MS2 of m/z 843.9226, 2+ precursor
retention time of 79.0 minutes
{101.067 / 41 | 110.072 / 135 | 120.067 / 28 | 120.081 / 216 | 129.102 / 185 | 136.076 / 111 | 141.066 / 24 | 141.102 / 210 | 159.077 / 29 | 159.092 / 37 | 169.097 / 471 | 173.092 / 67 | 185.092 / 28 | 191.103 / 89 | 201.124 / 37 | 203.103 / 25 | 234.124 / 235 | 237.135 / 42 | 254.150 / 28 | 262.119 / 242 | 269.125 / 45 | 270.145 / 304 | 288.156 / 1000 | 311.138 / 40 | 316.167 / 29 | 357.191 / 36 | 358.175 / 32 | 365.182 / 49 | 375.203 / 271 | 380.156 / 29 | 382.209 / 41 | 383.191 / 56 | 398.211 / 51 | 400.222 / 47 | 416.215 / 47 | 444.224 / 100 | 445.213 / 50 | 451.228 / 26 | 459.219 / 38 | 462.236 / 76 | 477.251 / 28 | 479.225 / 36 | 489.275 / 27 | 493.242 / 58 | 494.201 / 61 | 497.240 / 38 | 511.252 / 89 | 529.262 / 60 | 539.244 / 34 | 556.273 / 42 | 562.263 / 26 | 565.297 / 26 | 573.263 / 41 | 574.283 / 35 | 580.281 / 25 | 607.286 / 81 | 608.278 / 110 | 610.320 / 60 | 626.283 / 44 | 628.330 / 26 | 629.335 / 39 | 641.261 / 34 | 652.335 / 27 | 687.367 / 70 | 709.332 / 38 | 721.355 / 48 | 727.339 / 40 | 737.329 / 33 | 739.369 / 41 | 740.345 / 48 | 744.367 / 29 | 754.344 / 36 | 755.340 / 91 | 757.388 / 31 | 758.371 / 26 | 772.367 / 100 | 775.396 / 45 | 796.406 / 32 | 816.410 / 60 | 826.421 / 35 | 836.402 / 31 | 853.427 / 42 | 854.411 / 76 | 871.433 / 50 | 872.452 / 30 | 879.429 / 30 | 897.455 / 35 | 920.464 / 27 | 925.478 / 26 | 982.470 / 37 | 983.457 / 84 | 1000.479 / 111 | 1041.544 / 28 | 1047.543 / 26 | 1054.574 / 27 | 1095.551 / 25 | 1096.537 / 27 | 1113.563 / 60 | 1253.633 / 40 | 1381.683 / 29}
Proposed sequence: NFLSYFVELGTQPAT (confidence 0.99)
Chemical formula: C79H115N17O24
Error: +0.3 ppm
Cleavages seen: 11 of 14
Source protein: Apolipoprotein A-II (APOA2, P02652)
Position in protein: 85-99
Measured neutral mass: 1685.831 Da
Residues the ladder does not order: N1-F2, Y5-F6, G10-T11
What each peak is: 120.067 is y1, 191.103 is y2, 288.156 is y3, 416.215 is y4, 574.283 is y6, 687.367 is y7, 816.410 is y8, 262.119 is b2, 375.203 is b3, 462.236 is b4, 772.367 is b6, 871.433 is b7, 1000.479 is b8, 1113.563 is b9, 173.092 is y2-H2O, 270.145 is y3-H2O, 556.273 is y6-H2O, 357.191 is b3-H2O, 358.175 is b3-NH3, 444.224 is b4-H2O, 445.213 is b4-NH3, 607.286 is b5-H2O, 608.278 is b5-NH3, 755.340 is b6-NH3, 853.427 is b7-H2O, 854.411 is b7-NH3, 982.470 is b8-H2O, 983.457 is b8-NH3, 1095.551 is b9-H2O, 1096.537 is b9-NH3, 1381.683 is b12-H2O, 234.124 is a2, 744.367 is a6, 141.066 is int. GT-H2O, 141.102 is int. PA-CO, 159.077 is int. GT, 169.097 is int. PA, 201.124 is int. LS, 311.138 is int. YF, 400.222 is int. LGTQ, 497.240 is int. SYFV, 511.252 is int. FLSY, 120.081 is imm. F, 136.076 is imm. Y

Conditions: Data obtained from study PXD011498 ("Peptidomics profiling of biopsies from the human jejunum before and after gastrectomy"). The material is from Homo sapiens. Biopsies were homogenised in 6 M guanidine HCl, proteins were precipitated with 80% acetonitrile, and peptides were cleaned by HLB micro-elution SPE, then reduced and alkylated. Nano/normal-flow LC-MS/MS ran on a Q Exactive Plus with data-dependent acquisition; peptides were identified in Peaks. The workflow contained no protease digestion step.